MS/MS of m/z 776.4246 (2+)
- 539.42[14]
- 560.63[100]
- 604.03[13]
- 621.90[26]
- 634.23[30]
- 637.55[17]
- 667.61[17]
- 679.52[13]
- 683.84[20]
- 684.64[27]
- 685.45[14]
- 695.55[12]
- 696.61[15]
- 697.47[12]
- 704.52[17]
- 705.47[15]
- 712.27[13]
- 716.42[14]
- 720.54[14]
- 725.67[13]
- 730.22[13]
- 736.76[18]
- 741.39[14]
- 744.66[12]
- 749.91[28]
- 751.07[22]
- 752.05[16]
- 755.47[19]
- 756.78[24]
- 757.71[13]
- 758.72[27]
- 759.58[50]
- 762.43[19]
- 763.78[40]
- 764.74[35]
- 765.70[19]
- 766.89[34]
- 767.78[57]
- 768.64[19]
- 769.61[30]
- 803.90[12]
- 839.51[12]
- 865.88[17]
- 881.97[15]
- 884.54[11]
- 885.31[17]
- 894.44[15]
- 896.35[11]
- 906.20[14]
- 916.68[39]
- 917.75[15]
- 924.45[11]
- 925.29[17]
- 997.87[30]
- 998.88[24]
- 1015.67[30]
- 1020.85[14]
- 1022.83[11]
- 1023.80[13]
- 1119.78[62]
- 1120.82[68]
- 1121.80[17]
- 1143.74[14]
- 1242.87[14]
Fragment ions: 755.47 y7 | 1022.83 y10 +PGL | 1119.78 y11 +P | 560.63 y11^2+ | 684.64 b7 | 767.78 p-H2O^2+ | 685.45 b7 isotope
Best hit: SVVFPPGLPSTPPEK (very high)
Bonds covered: 4 of 14 | Stretches of unproven order: S1-F4, P6-G7, P9-K15

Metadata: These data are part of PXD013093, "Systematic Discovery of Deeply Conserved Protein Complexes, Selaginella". Source organism: Selaginella moellendorffii. Protease for the digest: trypsin. Acquired on Orbitrap Fusion Lumos. Low-resolution MS/MS; allow 0.5 m/z on fragment masses.